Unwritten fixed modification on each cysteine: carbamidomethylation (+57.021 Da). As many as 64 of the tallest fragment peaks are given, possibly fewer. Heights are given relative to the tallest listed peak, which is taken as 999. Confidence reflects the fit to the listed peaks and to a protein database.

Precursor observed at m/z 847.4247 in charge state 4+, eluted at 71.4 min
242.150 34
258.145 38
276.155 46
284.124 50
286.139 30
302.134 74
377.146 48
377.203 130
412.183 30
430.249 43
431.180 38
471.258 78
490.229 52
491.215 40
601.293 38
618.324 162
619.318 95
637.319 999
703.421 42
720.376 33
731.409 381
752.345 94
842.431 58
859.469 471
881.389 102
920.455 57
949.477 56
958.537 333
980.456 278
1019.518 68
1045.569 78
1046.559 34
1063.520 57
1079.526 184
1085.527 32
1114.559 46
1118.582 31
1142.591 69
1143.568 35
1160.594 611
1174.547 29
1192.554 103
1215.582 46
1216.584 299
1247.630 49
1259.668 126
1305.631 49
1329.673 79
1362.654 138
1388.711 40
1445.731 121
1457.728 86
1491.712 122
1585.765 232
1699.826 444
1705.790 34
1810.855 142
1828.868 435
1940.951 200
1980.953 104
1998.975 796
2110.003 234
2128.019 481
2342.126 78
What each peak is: y_2 276.16, y_3 377.20, y_5 637.32, y_6 752.35, y_7 881.39, y_8 980.46, y_9 1079.53, y_10 1216.58, y_11 1329.67, y_12 1457.73, y_15 1699.83, y_16 1828.87, y_18 1998.98, y_19 2128.02, y_21 2342.13, b_4 471.26, b_5 618.32, b_6 731.41, b_7 859.47, b_8 958.54, b_9 1045.57, b_10 1160.59, b_11 1259.67, b_12 1388.71, b_13 1445.73, y_2-H2O 258.15, y_16-H2O 1810.86, y_18-H2O 1980.95, y_19-H2O 2110.00, b_5-NH3 601.29, b_10-H2O 1142.59, b_10-NH3 1143.57, int. IQ 242.15, int. VSD-H2O 284.12, int. VEG 286.14, int. VSD 302.13, int. NDF 377.15, int. SDVE 431.18, int. INDF 490.23, int. PYTE 491.22
Sequence: KINDFIQVSDVEGLENGAQLHVVEDPYTEK, 99%
PTMs: none
Monoisotopic mass: 3385.6678 Da
Bonds covered: 22 of 29
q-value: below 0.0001
From protein: Clustered mitochondria protein homolog (CLU1, A0A8S8ZTN5)
Taxon: Sordaria macrospora
Measured neutral mass: 3385.670 Da
Residues whose order the peaks leave open: K1-D4, N16-A18, P26-Y27, E29-K30

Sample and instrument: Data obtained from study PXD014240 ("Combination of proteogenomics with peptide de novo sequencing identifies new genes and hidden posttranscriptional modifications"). organism=Sordaria macrospora. The peptides come from proteins digested with trypsin.